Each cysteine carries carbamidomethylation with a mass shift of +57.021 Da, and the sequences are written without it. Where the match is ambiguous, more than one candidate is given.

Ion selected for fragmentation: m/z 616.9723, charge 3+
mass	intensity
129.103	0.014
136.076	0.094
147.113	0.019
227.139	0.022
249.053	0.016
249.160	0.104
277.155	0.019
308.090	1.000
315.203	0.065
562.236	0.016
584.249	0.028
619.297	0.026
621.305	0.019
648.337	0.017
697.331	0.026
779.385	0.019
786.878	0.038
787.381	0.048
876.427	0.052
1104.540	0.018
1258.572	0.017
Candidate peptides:
* YISPFHDIPMFADPAK (prob. 0.99)
Mods: none
Precursor error: +1.9 ppm
Explained intensity: 32%
Cleavages seen: 8 of 15
Observed mass: 1847.895 Da
Order not fixed by the main ion series: Y1-I2, S3-F5, D7-I8, F11-D13, P14-A15
Fragment assignments: 147.113 -> y1; 315.203 -> y3; 648.337 -> y6; 779.385 -> y7; 876.427 -> y8; 1104.540 -> y10; 621.305 -> y11^2+; 786.878 -> y14^2+; 277.155 -> b2; 129.103 -> y1-H2O; 249.160 -> a2; 562.236 -> internal-PMFAD; 136.076 -> immonium Y; 787.381 -> y14^2+ isotope

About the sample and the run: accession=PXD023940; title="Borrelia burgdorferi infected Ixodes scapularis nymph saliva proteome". The sample: organism: Ixodes scapularis; material: saliva. The digesting enzyme was trypsin. The instrument in this experiment was Q Exactive.